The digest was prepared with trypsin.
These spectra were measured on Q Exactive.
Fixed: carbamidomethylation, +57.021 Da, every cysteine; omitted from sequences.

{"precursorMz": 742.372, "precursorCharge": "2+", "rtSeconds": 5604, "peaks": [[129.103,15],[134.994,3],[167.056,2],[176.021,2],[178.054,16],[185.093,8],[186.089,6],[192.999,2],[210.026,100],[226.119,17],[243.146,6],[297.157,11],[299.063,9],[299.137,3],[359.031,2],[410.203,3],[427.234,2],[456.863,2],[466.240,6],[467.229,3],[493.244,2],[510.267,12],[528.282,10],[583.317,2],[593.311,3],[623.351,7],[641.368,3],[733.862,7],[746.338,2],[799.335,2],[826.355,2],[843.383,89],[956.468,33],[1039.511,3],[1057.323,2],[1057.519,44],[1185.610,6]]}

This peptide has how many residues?
Peptide length = 12 residues.

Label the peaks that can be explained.
y5 = 746.34, y6 = 843.38, y7 = 956.47, y8 = 1057.52, y9 = 1185.61, y9 2+ = 593.31, b2 = 185.09, b3 = 299.14, b4 = 427.23, b5 = 528.28, b6 = 641.37, y6-NH3 = 826.36, y8-H2O = 1039.51, b4-NH3 = 410.20, b5-H2O = 510.27, b6-H2O = 623.35, precursor-NH3 2+ = 733.86, internal AN = 186.09, internal NK = 243.15

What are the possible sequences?
(ac)-AANKTLPTYFCR, almost certain, 99%

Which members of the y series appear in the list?
y5, y6, y7, y8 and y9.

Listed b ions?
b2, b3, b4, b5 and b6.